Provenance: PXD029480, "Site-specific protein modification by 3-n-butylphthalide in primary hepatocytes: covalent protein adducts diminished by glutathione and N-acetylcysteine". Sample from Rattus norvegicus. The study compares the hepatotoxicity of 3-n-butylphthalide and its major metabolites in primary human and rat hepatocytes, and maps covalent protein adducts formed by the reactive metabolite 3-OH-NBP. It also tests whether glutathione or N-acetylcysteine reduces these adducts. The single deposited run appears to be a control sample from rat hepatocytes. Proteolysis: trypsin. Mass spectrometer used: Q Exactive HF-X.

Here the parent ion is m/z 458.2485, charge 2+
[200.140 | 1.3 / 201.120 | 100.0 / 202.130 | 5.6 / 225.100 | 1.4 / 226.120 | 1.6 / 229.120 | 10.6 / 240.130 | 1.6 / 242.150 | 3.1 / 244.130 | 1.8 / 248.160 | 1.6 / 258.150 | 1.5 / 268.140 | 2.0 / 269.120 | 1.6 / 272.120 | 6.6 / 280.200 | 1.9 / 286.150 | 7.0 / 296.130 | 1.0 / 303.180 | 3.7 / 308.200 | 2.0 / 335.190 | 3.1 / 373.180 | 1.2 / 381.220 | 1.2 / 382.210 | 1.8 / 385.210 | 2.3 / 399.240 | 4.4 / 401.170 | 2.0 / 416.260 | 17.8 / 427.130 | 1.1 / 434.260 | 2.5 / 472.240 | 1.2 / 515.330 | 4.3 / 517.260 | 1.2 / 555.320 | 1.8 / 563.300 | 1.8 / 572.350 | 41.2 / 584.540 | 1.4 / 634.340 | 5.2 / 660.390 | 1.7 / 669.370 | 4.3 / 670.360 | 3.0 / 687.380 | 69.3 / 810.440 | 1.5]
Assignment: DIDGVLQR, probability 99%
Chemical formula: C38H66N12O14; Mass error: +0.3 ppm; Bond coverage: 5 of 7; Organism: Rattus norvegicus; Precursor neutral mass: 914.482 Da; Peptide ends: one end was not made by the enzyme
Peak labels: 201.120 = a2+, 229.120 = b2+, 242.150 = int. LQ, 286.150 = y2-NH3+, 303.180 = y2+, 335.190 = y6-H2O++, 385.210 = int. IDGV, 399.240 = y3-NH3+, 401.170 = b4+, 416.260 = y3+, 515.330 = y4+, 555.320 = y5-NH3+, 572.350 = y5+, 669.370 = y6-H2O+, 670.360 = y6-NH3+, 687.380 = y6+